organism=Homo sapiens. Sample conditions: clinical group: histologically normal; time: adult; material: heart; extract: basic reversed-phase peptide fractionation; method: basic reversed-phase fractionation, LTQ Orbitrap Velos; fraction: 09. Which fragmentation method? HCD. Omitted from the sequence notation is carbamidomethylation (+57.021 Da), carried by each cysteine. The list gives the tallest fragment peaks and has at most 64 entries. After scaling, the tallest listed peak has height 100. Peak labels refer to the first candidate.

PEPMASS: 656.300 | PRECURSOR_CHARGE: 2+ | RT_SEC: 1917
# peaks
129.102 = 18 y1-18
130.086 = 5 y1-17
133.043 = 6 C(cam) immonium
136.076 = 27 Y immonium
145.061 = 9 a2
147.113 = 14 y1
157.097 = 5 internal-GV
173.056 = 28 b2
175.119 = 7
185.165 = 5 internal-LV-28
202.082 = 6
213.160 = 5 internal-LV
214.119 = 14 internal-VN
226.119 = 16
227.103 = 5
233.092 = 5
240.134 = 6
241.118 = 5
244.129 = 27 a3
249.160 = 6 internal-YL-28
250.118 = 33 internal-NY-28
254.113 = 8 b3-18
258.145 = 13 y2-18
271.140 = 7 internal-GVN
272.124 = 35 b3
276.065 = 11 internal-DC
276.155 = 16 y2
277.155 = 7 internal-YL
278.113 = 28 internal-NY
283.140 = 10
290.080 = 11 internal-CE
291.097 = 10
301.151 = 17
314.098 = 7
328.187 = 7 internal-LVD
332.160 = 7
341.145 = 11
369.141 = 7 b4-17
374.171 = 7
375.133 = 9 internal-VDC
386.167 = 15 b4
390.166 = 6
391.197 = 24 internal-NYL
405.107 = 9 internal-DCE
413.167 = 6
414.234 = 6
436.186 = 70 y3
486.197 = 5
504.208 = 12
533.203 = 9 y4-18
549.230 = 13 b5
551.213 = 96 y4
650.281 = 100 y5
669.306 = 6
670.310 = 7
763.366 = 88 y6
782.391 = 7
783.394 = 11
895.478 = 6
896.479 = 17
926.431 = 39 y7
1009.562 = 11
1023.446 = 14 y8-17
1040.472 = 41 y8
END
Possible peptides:
1. DGVNYLVDCEK: 99%
Modified residues: only the fixed ones
Molecular formula: C55H86N14O21S
Cleavages seen: 9 of 10
Protein: Creatine kinase S-type, mitochondrial (CKMT2, P17540)
Organism: Homo sapiens
Observed mass: 1310.585 Da
Order not shown by the fragments: D1-G2